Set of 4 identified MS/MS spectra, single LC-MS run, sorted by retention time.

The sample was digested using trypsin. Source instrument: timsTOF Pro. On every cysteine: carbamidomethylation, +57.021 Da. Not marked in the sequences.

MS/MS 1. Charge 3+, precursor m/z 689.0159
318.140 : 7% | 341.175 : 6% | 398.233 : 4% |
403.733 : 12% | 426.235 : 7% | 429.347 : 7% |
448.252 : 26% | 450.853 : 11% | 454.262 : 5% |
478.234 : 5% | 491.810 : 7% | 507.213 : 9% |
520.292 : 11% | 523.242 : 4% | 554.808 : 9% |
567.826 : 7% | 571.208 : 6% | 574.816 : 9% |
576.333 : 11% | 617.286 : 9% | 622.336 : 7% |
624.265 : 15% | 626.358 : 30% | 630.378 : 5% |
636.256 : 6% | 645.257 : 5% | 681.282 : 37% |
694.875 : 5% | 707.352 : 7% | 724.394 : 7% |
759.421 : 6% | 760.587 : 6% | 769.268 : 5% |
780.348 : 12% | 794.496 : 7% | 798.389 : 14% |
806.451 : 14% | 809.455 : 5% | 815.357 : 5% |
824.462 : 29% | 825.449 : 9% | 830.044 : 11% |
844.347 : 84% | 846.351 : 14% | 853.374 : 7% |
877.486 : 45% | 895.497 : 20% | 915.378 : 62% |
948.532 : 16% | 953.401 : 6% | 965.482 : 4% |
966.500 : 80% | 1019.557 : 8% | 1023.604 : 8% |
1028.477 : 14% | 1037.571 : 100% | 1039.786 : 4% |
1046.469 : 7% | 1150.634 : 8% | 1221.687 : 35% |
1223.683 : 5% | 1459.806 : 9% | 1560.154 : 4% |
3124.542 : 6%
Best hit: RIINEPTAAALAYGM(ox)DQSK
Reliability: 0.90
Runners-up: none
Molecular formula: C88H145N25O30S | Matched intensity: 59% | Order not shown by the fragments: R1-E5, P6-T7, M15-K19
What each peak is: b7-H2O++ at 403.73 | b8++ at 448.25 | y6-CH4SO at 617.29 | y5 at 624.27 | b5 at 626.36 | y6 at 681.28 | y7-CH4SO at 780.35 | b7-H2O at 806.45 | b7 at 824.46 | y7 at 844.35 | b8-H2O at 877.49 | b8 at 895.50 | y8 at 915.38 | b9-H2O at 948.53 | b10-H2O at 1019.56 | y9 at 1028.48 | b10 at 1037.57 | b12 at 1221.69

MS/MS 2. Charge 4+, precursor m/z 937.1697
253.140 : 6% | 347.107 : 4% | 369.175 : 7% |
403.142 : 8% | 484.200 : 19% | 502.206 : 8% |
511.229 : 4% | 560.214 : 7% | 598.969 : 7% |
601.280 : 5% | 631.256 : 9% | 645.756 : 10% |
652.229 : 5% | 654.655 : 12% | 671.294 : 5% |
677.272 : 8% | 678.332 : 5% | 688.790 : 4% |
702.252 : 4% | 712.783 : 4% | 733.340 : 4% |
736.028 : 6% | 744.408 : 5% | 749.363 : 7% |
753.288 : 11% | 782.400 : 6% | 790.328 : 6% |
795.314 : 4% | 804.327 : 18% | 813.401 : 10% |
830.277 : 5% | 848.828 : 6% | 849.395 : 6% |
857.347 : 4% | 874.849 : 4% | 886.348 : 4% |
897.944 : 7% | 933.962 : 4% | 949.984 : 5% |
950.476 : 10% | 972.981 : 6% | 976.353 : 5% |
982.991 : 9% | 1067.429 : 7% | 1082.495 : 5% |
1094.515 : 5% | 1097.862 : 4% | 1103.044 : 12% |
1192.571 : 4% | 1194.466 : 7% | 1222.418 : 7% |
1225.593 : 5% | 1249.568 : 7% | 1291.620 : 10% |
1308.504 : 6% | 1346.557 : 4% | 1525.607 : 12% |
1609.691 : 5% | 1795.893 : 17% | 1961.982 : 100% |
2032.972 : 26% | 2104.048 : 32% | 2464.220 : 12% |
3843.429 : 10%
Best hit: DDATVEGCDGYVASTTAAPAPAPAPAPAPM(ox)PAAM(ox)TDKK
Reliability: 0.90
Runners-up: none
Molecular formula: C158H249N41O58S3 | Matched intensity: 40% | Order not shown by the fragments: D1-T4, G7-V12, A13-T15, P19-A22, P23-P27, A28-K38
What each peak is: b4 at 403.14 | b5-H2O at 484.20 | b5 at 502.21 | b6 at 631.26 | y20+++ at 654.66 | y21+++ at 678.33 | y16++ at 813.40 | y20-NH3++ at 972.98 | y23++ at 1103.04 | y11 at 1192.57 | y20 at 1961.98 | y22 at 2104.05 | y26 at 2464.22

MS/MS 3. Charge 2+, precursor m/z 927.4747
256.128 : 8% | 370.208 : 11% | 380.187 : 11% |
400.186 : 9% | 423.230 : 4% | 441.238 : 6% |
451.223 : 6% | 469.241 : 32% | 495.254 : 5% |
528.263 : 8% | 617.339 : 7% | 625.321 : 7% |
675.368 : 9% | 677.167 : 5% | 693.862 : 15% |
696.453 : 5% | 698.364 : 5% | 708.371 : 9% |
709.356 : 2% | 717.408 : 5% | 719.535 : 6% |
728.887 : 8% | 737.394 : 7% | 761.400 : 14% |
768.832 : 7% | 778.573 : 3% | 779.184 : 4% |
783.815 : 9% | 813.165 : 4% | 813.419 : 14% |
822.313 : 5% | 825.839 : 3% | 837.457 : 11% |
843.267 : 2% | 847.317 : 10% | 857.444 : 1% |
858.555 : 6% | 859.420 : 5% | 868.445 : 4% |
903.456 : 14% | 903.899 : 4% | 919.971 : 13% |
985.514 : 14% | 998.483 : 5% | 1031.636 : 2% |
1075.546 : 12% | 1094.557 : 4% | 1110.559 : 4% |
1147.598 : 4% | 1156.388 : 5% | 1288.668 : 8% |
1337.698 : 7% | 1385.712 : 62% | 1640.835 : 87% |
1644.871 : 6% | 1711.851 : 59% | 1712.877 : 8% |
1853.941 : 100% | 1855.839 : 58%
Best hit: AAAPSAPAAASNLSGVELEK
Reliability: 0.90
Runners-up: none
Molecular formula: C79H132N22O29 | Matched intensity: 56% | Order not shown by the fragments: P4-S5, S11-L13, S14-G15, V16-K20
What each peak is: APS internal at 256.13 | b5-H2O at 380.19 | b6-H2O at 451.22 | b6 at 469.24 | PSAPAA internal at 495.25 | y5 at 617.34 | b9 at 708.37 | y15++ at 728.89 | y7 at 761.40 | y8-NH3 at 857.44 | y10 at 1075.55 | y13 at 1288.67 | y14 at 1385.71 | y17 at 1640.84 | y18 at 1711.85 | precursor at 1853.94

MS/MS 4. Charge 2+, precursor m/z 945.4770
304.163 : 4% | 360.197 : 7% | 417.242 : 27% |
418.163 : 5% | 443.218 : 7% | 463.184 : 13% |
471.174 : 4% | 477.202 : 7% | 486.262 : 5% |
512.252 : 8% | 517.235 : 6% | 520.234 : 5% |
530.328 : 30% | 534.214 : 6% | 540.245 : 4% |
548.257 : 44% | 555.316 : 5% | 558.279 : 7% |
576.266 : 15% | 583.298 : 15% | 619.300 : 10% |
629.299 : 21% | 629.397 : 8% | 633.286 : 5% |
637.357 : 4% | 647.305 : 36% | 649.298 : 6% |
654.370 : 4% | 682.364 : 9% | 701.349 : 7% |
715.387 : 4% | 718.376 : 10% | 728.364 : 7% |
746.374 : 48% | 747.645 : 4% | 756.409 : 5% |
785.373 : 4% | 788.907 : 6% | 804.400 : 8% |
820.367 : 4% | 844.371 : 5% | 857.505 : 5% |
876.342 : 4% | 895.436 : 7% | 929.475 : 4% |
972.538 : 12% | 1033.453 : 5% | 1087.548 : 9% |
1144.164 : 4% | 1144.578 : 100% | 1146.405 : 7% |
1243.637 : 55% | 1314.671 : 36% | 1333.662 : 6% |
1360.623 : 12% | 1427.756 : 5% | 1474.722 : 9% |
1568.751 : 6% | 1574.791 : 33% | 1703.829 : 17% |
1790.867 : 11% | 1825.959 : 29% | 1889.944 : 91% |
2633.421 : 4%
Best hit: VSEM(ox)LAVGDDDLVILER
Reliability: 0.99
Runners-up: none
Molecular formula: C80H136N20O30S | Matched intensity: 69% | Order not shown by the fragments: D11-L12, E16-R17
What each peak is: y2 at 304.16 | y3 at 417.24 | b4 at 463.18 | SEM(ox)L internal at 477.20 | y4 at 530.33 | b5 at 576.27 | b6-H2O at 629.30 | y5 at 629.40 | b6 at 647.31 | a7 at 718.38 | b7-H2O at 728.36 | b7 at 746.37 | b8-H2O at 785.37 | y7 at 857.51 | y8 at 972.54 | b10 at 1033.45 | y9 at 1087.55 | y10 at 1144.58 | y11 at 1243.64 | y12 at 1314.67 | b13 at 1360.62 | y13 at 1427.76 | b15-H2O at 1568.75 | y14 at 1574.79 | y15 at 1703.83 | y16 at 1790.87 | precursor at 1889.94